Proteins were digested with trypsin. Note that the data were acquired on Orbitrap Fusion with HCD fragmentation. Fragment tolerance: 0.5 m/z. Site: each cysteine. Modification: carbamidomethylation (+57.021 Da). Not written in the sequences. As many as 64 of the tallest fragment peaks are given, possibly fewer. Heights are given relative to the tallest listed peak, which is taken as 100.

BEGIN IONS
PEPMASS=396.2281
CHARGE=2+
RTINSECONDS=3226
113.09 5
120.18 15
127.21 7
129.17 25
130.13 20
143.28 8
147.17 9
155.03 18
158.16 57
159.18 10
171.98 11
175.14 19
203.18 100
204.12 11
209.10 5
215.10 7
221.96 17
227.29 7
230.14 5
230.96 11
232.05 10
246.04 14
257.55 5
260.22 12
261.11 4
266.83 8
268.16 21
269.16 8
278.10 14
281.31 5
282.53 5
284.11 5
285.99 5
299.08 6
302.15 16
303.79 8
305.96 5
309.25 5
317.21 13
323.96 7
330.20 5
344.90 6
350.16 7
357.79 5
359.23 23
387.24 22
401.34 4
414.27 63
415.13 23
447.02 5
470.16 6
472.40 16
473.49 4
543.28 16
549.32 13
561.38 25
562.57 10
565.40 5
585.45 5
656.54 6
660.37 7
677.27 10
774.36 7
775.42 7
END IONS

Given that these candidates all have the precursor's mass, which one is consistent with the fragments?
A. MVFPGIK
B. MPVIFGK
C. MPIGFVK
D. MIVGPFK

A
b and y ions matched in the spectrum: 8 for A, 4 for B, 4 for C and 3 for D.

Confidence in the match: secure
Peak labels:
147.17 → y1
260.22 → y2
317.21 → y3
414.27 → y4
561.38 → y5
281.31 → y5²⁺
660.37 → y6
129.17 → y1-H2O
203.18 → a2
350.16 → a3
387.24 → precursor-H2O²⁺
120.18 → immonium F
415.13 → y4 13C
562.57 → y5 13C